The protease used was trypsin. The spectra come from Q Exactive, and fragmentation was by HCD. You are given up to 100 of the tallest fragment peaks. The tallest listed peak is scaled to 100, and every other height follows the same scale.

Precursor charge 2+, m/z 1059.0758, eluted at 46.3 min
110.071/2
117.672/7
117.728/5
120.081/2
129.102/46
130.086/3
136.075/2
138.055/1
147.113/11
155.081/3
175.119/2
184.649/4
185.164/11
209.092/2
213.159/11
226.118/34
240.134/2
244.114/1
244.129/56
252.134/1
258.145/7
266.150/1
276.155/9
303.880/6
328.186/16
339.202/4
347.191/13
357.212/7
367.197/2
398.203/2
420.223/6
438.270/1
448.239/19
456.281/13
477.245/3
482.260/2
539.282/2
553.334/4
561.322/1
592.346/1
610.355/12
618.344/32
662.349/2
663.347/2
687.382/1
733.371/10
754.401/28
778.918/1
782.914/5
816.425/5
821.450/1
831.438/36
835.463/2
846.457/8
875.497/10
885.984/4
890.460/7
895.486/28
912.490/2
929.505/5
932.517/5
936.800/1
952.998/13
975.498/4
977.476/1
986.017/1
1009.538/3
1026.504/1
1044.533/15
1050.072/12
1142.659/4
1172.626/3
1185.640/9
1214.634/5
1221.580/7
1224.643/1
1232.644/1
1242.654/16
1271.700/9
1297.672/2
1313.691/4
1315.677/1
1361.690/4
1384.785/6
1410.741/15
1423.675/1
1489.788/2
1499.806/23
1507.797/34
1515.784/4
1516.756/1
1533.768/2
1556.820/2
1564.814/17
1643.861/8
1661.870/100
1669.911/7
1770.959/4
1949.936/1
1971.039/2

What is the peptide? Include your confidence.
VLDKPGPPAGPLEIN[Deamidated]GLTAEK
How sure: 0.99

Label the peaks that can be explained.
147.11 (y1); 276.16 (y2); 347.19 (y3); 448.24 (y4); 561.32 (y5); 618.34 (y6); 733.37 (y7); 846.46 (y8); 975.50 (y9); 1185.64 (y11); 1242.65 (y12); 1313.69 (y13); 1410.74 (y14); 1507.80 (y15); 754.40 (y15++); 1564.81 (y16); 782.91 (y16++); 1661.87 (y17); 831.44 (y17++); 895.49 (y18++); 953.00 (y19++); 1009.54 (y20++); 213.16 (b2); 328.19 (b3); 456.28 (b4); 553.33 (b5); 610.36 (b6); 875.50 (b9); 932.52 (b10); 1142.66 (b12); 1271.70 (b13); 1384.79 (b14); 1499.81 (b15); 1556.82 (b16); 778.92 (b16++); 1669.91 (b17); 835.46 (b17++); 1770.96 (b18); 885.98 (b18++); 1971.04 (b20); 986.02 (b20++); 129.10 (y1-H2O); 130.09 (y1-NH3); 258.15 (y2-H2O); 1224.64 (y12-H2O); 1489.79 (y15-H2O); 1643.86 (y17-H2O); 438.27 (b4-H2O); 592.35 (b6-H2O); 912.49 (b19-H2O++); 185.16 (a2); 1050.07 (prec-H2O++); 155.08 (int PG); 226.12 (int PAG); 244.13 (int DK); 252.13 (int PGP); 266.15 (int PPA); 339.20 (int AGPL); 357.21 (int LDK); 398.20 (int DKPG); 420.22 (int PGPPA); 477.25 (int PGPPAG)

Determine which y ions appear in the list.
y1, y2, y3, y4, y5, y6, y7, y8, y9, y11, y12, y13, y14, y15, y16, y17, y18, y19 and y20.

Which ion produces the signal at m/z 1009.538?
The peak at m/z 1009.538 belongs to y20++, i.e. the last 20 residues (LDKPGPPAGPLEINGLTAEK), charge 2+.